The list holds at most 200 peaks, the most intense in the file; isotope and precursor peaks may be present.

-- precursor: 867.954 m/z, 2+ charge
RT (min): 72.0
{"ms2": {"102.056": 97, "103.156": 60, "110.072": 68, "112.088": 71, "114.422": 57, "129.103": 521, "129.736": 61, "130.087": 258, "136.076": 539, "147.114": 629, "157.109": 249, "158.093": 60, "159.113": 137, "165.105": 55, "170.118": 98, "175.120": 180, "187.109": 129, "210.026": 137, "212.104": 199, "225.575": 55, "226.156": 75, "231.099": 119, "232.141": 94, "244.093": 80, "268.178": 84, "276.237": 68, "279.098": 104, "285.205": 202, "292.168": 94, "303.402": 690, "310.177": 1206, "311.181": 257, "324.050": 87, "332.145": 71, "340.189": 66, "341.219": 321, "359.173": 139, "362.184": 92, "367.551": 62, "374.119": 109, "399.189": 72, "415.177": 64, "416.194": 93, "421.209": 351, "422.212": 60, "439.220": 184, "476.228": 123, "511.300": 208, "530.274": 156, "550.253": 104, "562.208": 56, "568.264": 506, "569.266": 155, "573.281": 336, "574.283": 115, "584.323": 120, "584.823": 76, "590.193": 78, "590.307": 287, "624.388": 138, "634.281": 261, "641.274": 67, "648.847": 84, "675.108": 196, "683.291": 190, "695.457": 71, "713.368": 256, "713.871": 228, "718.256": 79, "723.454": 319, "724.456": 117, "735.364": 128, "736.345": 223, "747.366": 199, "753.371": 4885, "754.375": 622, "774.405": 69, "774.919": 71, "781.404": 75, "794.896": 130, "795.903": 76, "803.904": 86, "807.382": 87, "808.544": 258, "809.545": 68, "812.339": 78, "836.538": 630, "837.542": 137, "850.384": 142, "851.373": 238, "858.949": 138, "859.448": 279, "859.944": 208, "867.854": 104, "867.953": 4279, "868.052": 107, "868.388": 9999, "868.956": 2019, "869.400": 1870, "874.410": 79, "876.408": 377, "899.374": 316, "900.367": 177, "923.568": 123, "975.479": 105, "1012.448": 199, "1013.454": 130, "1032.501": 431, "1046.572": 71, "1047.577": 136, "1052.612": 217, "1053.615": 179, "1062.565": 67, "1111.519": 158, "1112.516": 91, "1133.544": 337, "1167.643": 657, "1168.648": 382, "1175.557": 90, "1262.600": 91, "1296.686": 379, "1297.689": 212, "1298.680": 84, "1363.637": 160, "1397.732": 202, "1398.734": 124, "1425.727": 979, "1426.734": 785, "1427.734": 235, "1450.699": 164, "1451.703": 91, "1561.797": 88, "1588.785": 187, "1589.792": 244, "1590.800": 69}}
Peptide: RKPEIVISEDEEYK (0.99)
Modifications: none; Elemental formula: C76H123N19O27; Monoisotopic mass: 1733.8836 Da; Backbone bonds with an ion: 11 of 13; Source protein: Acetyl-CoA acetyltransferase 1, isoform A (Acat1, Q9W3N9); Protein positions: 227-240; Species: Drosophila melanogaster; Residues the ladder does not order: R1-K2, P3-E4
Peak identities: 147.114 [y1+], 310.177 [y2+], 439.220 [y3+], 568.264 [y4+], 683.291 [y5+], 812.339 [y6+], 899.374 [y7+], 1012.448 [y8+], 1111.519 [y9+], 1450.699 [y12+], 285.205 [b2+], 511.300 [b4+], 624.388 [b5+], 723.454 [b6+], 836.538 [b7+], 923.568 [b8+], 1052.612 [b9+], 1167.643 [b10+], 584.323 [b10++], 1296.686 [b11+], 648.847 [b11++], 1425.727 [b12+], 713.368 [b12++], 1588.785 [b13+], 794.896 [b13++], 129.103 [y1-H2O+], 130.087 [y1-NH3+], 292.168 [y2-H2O+], 421.209 [y3-H2O+], 550.253 [y4-H2O+], 268.178 [b2-NH3+], 695.457 [a6+], 808.544 [a7+], 1397.732 [a12+], 858.949 [precursor-H2O++], 867.953 [precursor++], 340.189 [internal-PEI], 374.119 [internal-EDE], 102.056 [imm E], 112.088 [imm R-NH3], 136.076 [imm Y], 311.181 [y2+ isotope], 422.212 [y3-H2O+ isotope], 569.266 [y4+ isotope], 584.823 [b10++ isotope], 713.871 [b12++ isotope], 724.456 [b6+ isotope], 809.545 [a7+ isotope], 837.542 [b7+ isotope], 859.448 [precursor-H2O++ isotope], 859.944 [precursor-H2O++ 2nd isotope], 1013.454 [y8+ isotope], 1053.615 [b9+ isotope], 1112.516 [y9+ isotope], 1168.648 [b10+ isotope], 1297.689 [b11+ isotope], 1398.734 [a12+ isotope], 1426.734 [b12+ isotope], 1427.734 [b12+ 2nd isotope], 1451.703 [y12+ isotope], 1589.792 [b13+ isotope], 1590.800 [b13+ 2nd isotope]

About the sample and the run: Species: Drosophila melanogaster. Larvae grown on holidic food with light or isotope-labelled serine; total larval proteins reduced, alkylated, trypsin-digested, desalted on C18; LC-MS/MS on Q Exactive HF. Protease used: trypsin. How were the ions fragmented? By HCD.